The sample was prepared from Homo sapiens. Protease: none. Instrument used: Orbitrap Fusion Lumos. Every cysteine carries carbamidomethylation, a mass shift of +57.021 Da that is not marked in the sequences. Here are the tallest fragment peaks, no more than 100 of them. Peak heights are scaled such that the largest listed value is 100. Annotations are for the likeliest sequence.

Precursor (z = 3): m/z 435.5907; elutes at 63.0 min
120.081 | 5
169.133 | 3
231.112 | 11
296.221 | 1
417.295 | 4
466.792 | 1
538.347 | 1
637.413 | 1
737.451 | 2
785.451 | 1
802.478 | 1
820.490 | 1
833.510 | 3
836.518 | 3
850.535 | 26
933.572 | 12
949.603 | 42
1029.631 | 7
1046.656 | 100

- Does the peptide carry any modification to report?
  Yes, this peptide carries cyclisation to pyroglutamate on the N-terminus.

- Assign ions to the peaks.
  538.347 y4, 637.413 y5, 850.535 y7, 949.603 y8, 1046.656 y9, 833.510 y7-NH3, 466.792 y8-NH3++, 1029.631 y9-NH3, 231.112 a2, 120.081 imm F

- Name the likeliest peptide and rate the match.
  (-17.03)-QFPVGRVHRLL
Confidence: 99%

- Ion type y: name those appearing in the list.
  y4, y5, y7, y8 and y9.

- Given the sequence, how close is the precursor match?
  We calculate m/z 435.5911, so the error is -0.8 ppm.

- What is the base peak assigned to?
  That peak, m/z 1046.656, is y9: the last 9 residues (PVGRVHRLL), charge 1+.

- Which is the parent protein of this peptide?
  Histone H2A type 1-B/E (H2AC4, P04908), residues 25 to 35; the same sequence is also encoded elsewhere (other genes: 11).